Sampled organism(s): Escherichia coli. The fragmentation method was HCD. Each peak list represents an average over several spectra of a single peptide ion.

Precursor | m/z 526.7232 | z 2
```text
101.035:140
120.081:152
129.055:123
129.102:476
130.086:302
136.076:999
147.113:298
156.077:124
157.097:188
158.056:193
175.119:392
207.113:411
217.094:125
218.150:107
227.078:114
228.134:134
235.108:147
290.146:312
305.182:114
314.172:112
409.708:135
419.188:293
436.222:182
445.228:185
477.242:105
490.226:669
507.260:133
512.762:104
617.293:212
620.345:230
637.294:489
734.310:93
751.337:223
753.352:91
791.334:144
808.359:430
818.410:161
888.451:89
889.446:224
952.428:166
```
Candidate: (+43.01)-GGSGNFAEDR - 99%
Formula: C41H61N15O18
Calculated mass: 1051.4319 Da
Share of listed intensity explained: 40%
Bond coverage: 9 of 9
Fragment annotation:
y1: 175.119
y2: 290.146
y3: 419.188
y4: 490.226
y5: 637.294
y6: 751.337
y7: 808.359
b1: 101.035
b2: 158.056
y6-NH3: 734.310
y7-NH3: 791.334
b3-H2O: 227.078
a3: 217.094
F immonium: 120.081